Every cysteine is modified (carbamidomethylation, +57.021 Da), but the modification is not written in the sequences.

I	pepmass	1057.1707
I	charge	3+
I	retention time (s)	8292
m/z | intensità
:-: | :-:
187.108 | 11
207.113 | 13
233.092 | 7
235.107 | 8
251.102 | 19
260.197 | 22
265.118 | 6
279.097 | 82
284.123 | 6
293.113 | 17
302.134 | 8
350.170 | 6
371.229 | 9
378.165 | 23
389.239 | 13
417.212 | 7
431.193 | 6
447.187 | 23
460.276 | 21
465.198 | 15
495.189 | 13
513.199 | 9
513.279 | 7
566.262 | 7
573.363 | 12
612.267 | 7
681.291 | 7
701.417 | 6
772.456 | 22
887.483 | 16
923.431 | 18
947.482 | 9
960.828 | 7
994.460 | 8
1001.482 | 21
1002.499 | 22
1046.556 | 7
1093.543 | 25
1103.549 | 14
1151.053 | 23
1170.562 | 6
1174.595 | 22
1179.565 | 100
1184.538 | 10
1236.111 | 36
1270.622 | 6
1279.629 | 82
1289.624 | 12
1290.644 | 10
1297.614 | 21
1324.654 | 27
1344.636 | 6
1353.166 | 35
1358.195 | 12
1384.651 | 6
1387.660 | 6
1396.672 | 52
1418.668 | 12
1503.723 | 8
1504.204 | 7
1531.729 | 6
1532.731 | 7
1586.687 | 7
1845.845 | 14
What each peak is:
y2: 260.20
y3: 389.24
y4: 460.28
y5: 573.36
y6: 701.42
y7: 772.46
y8: 887.48
y10: 1103.55
y11: 1174.60
y12: 1289.62
y13: 1418.67
y17: 1845.85
y17²⁺: 923.43
y18²⁺: 1001.48
y20²⁺: 1093.54
y21²⁺: 1151.05
y22²⁺: 1179.57
y23²⁺: 1236.11
y24²⁺: 1279.63
y25²⁺: 1353.17
y26²⁺: 1396.67
y28²⁺: 1503.72
b2: 279.10
b3: 378.17
b4: 465.20
b5: 612.27
b12: 1324.65
y3-H2O: 371.23
y22-H2O²⁺: 1170.56
y24-H2O²⁺: 1270.62
y25-NH3²⁺: 1344.64
y26-H2O²⁺: 1387.66
b4-H2O: 447.19
b6-H2O: 681.29
a2: 251.10
a3: 350.17
internal-VS: 187.11
internal-SF-CO: 207.11
internal-SF: 235.11
internal-DVS-H2O: 284.12
internal-DVS: 302.13
Best candidate: YDVSFSLGDALRPGCIEDATDDAQLAELK
Match probability: 0.99
Could also be: nothing close
Theoretical neutral mass: 3168.4921 Da
Precursor error: -0.6 ppm
Matched intensity: 80%
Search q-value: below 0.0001
Source protein: Phosphomethylpyrimidine synthase (thiC, O67259)
Protein positions: 228-256
Organism: Aquifex aeolicus
Measured neutral mass: 3168.490 Da

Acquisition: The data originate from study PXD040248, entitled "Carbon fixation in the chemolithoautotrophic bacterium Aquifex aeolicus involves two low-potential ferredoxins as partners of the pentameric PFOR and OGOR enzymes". In terms of species, the sample is from Aquifex aeolicus. Recorded for this sample: strain: VF5; material: cells; medium: SME mineral medium with thiosulfate under H2/CO2; time: late exponential phase; extract: total protein extract (5% SDS), S-Trap digestion. Digestion of the proteins employed trypsin. Setup: Q Exactive, HCD.